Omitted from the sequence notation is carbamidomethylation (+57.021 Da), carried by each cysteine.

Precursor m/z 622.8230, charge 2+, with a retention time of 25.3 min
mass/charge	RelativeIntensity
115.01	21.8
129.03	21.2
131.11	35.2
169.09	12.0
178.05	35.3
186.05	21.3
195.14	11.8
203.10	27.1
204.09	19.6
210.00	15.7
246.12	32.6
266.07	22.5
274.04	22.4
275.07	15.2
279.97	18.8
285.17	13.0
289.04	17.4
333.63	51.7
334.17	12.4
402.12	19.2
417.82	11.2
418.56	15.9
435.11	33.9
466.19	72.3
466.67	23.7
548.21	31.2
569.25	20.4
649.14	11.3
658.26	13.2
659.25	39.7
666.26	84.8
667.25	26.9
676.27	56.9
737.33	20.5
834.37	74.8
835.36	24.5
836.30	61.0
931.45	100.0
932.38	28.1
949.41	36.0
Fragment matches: 931.45 -> y9 | 666.26 -> y6 | 834.37 -> y8 | 466.19 -> y9²⁺ | 676.27 -> b8 | 333.63 -> y6²⁺ | 659.25 -> b8-NH3 | 246.12 -> y2 | 932.38 -> y9+i | 667.25 -> y6+i | 835.36 -> y8+i | 186.05 -> b3 | 129.03 -> b2 | 737.33 -> y7 | 569.25 -> y5 | 658.26 -> b8-H2O | 417.82 -> y8²⁺
Plausible peptides:
#1 AGGQPPAPPPEAR 99%
PTMs: none | Elemental formula: C54H85N17O17 | Matched intensity: 57%

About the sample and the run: Proteins were proteolysed with trypsin. Fragmentation method: HCD. Fragment tolerance: 0.5 m/z.